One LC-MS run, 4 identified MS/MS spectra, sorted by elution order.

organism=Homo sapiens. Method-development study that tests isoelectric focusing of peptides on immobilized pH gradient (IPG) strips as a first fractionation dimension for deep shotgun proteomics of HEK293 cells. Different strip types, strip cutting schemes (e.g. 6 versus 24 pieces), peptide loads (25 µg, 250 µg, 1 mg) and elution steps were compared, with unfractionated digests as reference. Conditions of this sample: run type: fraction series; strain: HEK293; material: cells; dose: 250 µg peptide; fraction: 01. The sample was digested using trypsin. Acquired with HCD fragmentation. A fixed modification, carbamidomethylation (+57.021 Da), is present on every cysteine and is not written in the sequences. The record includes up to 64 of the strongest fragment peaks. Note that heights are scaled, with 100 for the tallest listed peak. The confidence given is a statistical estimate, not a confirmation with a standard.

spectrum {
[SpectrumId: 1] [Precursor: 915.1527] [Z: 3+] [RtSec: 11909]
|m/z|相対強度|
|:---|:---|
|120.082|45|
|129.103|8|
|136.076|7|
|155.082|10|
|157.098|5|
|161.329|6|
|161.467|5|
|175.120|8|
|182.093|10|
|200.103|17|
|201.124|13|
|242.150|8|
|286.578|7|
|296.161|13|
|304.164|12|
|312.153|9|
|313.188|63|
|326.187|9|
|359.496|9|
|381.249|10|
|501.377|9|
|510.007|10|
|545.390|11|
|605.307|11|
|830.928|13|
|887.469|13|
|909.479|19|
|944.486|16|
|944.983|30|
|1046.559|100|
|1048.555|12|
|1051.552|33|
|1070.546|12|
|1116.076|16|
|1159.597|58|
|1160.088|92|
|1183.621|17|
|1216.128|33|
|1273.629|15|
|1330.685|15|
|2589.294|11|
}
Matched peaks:
| m/z | ion |
|---|---|
| 175.120 | y1 +R |
| 1046.559 | y9 |
| 1183.621 | y10 +H |
| 1330.685 | y11 +F |
| 944.486 | y16(2+) |
| 1051.552 | y18(2+) +TL |
| 1116.076 | y19(2+) +E |
| 1159.597 | y20(2+) +S |
| 1216.128 | y21(2+) +L |
| 200.103 | b2 +QA |
| 313.188 | b3 +L |
| 182.093 | b2-H2O |
| 296.161 | b3-NH3 |
| 1070.546 | b19-H2O(2+) |
| 909.479 | precursor-NH3(3+) |
| 201.124 | int LS |
| 120.082 | immonium F |
| 944.983 | y16(2+) 13C |
Hits: {"QALLSETLDLSELFHPDTFLNALR": "fairly confident, 90%"}
Formula: C124H195N31O39
Stretches of unproven order: Q1-A2, T7-L8, D9-L13, P16-L23

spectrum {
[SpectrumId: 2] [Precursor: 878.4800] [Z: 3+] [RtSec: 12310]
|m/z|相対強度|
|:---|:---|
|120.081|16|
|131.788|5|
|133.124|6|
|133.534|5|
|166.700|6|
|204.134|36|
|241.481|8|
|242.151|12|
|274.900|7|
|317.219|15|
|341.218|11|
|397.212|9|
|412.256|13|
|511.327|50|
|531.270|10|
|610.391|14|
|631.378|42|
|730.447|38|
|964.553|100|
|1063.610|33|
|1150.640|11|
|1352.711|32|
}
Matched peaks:
| m/z | ion |
|---|---|
| 204.134 | y2 +GK |
| 317.219 | y3 +L |
| 631.378 | y6 +SQV |
| 730.447 | y7 +V |
| 964.553 | y9 +SF |
| 1063.610 | y10 +V |
| 1150.640 | y11 +S |
| 1352.711 | y13 +DS |
| 341.218 | b3 +VLQ |
| 412.256 | b4 +A |
| 511.327 | b5 +V |
| 610.391 | b6 +V |
| 242.151 | int LQ |
| 120.081 | immonium F |
Hits: {"VLQAVVDSLQGGLDSSVSFVSQVLGK with an M+1 precursor": "fairly confident, 90%"}
Formula: C116H194N30O39
Stretches of unproven order: V1-Q3, D7-L13, D14-S15, S18-F19, S21-V23, G25-K26

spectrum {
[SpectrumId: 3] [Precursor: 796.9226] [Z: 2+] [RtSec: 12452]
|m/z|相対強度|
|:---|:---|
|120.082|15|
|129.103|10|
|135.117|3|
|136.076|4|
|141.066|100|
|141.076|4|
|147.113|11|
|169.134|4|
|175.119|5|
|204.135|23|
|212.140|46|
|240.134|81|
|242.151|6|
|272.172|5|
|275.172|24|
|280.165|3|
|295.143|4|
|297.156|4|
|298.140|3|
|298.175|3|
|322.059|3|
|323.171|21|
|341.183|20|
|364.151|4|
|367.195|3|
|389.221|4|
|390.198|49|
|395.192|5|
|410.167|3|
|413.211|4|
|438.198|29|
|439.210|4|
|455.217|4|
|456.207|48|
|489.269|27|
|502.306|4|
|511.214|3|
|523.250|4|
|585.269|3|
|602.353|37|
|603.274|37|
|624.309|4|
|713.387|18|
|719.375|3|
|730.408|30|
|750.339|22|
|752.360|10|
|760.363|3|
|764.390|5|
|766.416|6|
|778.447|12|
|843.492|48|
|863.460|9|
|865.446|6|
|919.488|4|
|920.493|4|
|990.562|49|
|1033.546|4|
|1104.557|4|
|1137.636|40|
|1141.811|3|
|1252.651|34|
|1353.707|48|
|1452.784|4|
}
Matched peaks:
| m/z | ion |
|---|---|
| 147.113 | y1 +K |
| 204.135 | y2 +G |
| 275.172 | y3 +A |
| 390.198 | y4 +D |
| 489.269 | y5 +V |
| 602.353 | y6 +L |
| 730.408 | y7 +Q |
| 843.492 | y8 +L |
| 990.562 | y9 +F |
| 1137.636 | y10 +F |
| 1252.651 | y11 +D |
| 1353.707 | y12 +T |
| 1452.784 | y13 +V |
| 141.066 | b1 +[+43.0058]-P |
| 240.134 | b2 +V |
| 341.183 | b3 +T |
| 456.207 | b4 +D |
| 603.274 | b5 +F |
| 750.339 | b6 +F |
| 1104.557 | b9 +LQL |
| 129.103 | y1-H2O |
| 713.387 | y7-NH3 |
| 323.171 | b3-H2O |
| 438.198 | b4-H2O |
| 585.269 | b5-H2O |
| 212.140 | a2 |
| 242.151 | int LQ |
| 295.143 | int FF |
| 364.151 | int TDF |
| 389.221 | int FLQ |
| 502.306 | int FLQL |
| 120.082 | immonium F |
Hits: {"[+43.0058]-PVTDFFLQLVDAGK": "confident, 99%"}
Formula: C74H113N17O22
Stretches of unproven order: none

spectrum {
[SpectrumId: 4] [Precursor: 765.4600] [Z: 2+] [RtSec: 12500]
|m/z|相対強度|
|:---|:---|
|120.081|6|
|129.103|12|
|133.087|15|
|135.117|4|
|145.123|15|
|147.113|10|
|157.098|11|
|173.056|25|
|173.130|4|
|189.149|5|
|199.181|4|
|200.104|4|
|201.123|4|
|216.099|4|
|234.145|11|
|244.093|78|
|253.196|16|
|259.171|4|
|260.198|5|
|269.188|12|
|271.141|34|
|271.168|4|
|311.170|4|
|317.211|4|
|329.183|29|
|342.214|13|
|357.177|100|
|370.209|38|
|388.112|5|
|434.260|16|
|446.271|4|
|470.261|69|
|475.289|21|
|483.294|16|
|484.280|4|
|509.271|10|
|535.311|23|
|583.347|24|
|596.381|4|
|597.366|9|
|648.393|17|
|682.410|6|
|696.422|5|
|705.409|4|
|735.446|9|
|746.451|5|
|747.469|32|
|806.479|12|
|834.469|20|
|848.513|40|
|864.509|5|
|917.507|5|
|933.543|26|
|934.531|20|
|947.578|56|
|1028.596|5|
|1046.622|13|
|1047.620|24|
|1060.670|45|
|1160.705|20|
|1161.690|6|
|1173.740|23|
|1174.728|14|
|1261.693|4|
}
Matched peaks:
| m/z | ion |
|---|---|
| 147.113 | y1 +K |
| 234.145 | y2 +S |
| 434.260 | y4 +SL |
| 535.311 | y5 +T |
| 648.393 | y6 +L |
| 747.469 | y7 +V |
| 848.513 | y8 +T |
| 947.578 | y9 +V |
| 1060.670 | y10 +L |
| 1173.740 | y11 +L |
| 173.056 | b1 +[+43.0058]-E |
| 244.093 | b2 +A |
| 357.177 | b3 +L |
| 470.261 | b4 +L |
| 583.347 | b5 +L |
| 682.410 | b6 +V |
| 129.103 | y1-H2O |
| 864.509 | b8-H2O |
| 216.099 | a2 |
| 329.183 | a3 |
| 173.130 | int VT-CO |
| 201.123 | int VT |
Hits: {"[+43.0058]-EALLLVTVLTSLSK": "confident, 99%"}
Formula: C69H124N16O22
Stretches of unproven order: S11-L12